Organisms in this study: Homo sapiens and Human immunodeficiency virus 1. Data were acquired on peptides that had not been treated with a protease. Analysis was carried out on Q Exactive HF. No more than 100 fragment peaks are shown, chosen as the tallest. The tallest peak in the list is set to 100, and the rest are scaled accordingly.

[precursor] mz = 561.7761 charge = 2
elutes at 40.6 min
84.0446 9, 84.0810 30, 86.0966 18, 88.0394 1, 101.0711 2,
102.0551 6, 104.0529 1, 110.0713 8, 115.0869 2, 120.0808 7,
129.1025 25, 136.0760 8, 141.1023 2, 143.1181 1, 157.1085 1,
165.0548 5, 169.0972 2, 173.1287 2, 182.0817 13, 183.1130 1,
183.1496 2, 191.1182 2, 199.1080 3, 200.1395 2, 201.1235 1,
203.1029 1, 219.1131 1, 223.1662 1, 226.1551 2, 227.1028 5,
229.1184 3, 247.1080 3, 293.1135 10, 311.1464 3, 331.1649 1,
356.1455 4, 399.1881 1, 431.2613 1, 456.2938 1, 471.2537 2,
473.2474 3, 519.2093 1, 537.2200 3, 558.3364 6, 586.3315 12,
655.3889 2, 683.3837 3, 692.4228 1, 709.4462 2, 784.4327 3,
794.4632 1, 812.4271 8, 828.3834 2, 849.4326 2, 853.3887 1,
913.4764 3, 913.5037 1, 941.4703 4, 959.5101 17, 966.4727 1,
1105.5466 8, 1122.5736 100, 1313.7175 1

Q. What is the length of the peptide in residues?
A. 9 residues.

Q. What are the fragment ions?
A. 84.04 -> E-H2O immonium; 86.10 -> L/I immonium; 102.06 -> E immonium; 136.08 -> Y immonium; 182.08 -> y1; 203.10 -> b2; 293.11 -> y2-H2O; 356.15 -> int(PEE); 473.25 -> b4; 519.21 -> y4-H2O; 537.22 -> y4; 558.34 -> a5; 586.33 -> b5; 655.39 -> a6; 683.38 -> b6; 784.43 -> a7; 812.43 -> b7; 913.48 -> a8; 941.47 -> b8

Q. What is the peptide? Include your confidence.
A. TTRNLPEEY [near certain]

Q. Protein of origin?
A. DNA mismatch repair protein Msh6 (MSH6, P52701, Homo sapiens), residues 986 to 994.

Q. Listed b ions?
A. b2, b4, b5, b6, b7 and b8.